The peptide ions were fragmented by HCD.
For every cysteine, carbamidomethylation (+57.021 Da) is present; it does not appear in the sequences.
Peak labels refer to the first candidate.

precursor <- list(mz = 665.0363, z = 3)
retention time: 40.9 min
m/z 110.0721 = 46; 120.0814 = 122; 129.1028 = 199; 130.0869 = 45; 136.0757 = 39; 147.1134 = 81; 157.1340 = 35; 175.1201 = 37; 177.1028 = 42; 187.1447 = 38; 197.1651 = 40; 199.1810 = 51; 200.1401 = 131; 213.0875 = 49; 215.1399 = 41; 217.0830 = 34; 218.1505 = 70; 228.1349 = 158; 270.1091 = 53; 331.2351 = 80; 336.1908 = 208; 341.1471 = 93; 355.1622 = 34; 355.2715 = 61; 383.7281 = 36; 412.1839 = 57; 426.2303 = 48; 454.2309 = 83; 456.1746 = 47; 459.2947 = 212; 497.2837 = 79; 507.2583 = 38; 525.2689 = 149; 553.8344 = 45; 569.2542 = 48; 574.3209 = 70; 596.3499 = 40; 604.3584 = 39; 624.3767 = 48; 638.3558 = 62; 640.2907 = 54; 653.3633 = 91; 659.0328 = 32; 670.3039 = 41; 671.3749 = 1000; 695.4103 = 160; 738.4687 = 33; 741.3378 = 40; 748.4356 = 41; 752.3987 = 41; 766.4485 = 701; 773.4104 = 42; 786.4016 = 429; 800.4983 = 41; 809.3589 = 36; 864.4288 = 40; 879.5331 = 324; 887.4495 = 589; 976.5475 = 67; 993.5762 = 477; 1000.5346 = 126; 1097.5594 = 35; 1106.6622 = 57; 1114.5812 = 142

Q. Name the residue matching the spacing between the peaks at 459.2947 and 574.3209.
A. The gap is 115.0262, which matches aspartate (D), residue mass 115.0269.

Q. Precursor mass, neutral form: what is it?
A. 1992.087 Da, obtained as 3 × (m/z − 1.00728).

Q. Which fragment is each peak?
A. 147.11 (y1 +K) | 218.15 (y2 +A) | 331.24 (y3 +L) | 459.29 (y5 +GA) | 574.32 (y6 +D) | 671.37 (y7 +P) | 336.19 (y7 2+) | 786.40 (y8 +D) | 887.45 (y9 +T) | 1000.53 (y10 +L) | 1114.58 (y11 +N) | 355.27 (b3 +KLL) | 624.38 (b6 +GPD) | 695.41 (b7 +A) | 766.45 (b8 +A) | 383.73 (b8 2+) | 879.53 (b9 +I) | 993.58 (b10 +N) | 1106.66 (b11 +L) | 553.83 (b11 2+) | 604.36 (b12 2+ +T) | 129.10 (y1-H2O) | 130.09 (y1-NH3) | 200.14 (y2-H2O) | 653.36 (y7-H2O) | 1097.56 (y11-NH3) | 748.44 (b8-H2O) | 976.55 (b10-NH3) | 659.03 (parent-H2O 3+) | 187.14 (internal LT-CO) | 213.09 (internal PD) | 215.14 (internal LT) | 217.08 (internal TD) | 228.13 (internal IN) | 270.11 (internal GPD) | 341.15 (internal GPDA) | 355.16 (internal PDAA) | 454.23 (internal PDGAL) | 525.27 (internal PDGALA)

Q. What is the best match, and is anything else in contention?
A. {"KLLGPDAAINLTDPDGALAK": "99%"}

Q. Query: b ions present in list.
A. b3, b6, b7, b8, b9, b10, b11 and b12.

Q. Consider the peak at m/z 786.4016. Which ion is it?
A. What appears at m/z 786.4016 is y8, namely the last 8 residues (DPDGALAK), charge 1+.

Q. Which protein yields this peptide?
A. Dynactin subunit 2 (DCTN2, Q13561), residues 156 to 175.